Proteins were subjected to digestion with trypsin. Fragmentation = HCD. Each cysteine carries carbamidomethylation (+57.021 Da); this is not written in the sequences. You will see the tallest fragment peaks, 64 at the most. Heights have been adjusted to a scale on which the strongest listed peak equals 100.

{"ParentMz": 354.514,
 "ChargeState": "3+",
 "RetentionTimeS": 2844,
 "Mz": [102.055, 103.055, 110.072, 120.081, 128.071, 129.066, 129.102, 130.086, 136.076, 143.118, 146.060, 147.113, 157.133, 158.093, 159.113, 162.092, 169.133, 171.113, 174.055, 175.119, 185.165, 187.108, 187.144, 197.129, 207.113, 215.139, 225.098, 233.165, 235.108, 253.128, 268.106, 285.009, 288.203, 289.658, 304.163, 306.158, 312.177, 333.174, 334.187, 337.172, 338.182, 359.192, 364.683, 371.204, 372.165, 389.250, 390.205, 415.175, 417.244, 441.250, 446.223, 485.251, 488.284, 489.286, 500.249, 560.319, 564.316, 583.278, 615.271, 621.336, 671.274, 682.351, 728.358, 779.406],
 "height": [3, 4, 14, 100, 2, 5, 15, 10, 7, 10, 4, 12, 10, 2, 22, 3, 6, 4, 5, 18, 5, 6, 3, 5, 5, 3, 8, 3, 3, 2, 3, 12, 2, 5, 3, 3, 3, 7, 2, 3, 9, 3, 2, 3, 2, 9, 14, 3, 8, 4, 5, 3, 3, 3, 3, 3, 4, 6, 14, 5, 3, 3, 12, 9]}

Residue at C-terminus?
It is lysine (K).

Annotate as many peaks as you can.
- y1 +K, 147.113
- y3 +SH, 371.204
- y4 +E, 500.249
- y5 +D, 615.271
- y6 +I, 728.358
- y6++, 364.683
- b2 +FS, 235.108
- y1-H2O, 129.102
- y1-NH3, 130.086
- a2, 207.113
- E immonium, 102.055
- H immonium, 110.072
- F immonium, 120.081

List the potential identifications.
FSVIDESHK [secure, 99%]

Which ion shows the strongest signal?
The peak at m/z 120.081 comes from F immonium, that is, the immonium ion of phenylalanine.

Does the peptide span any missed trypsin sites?
It has none.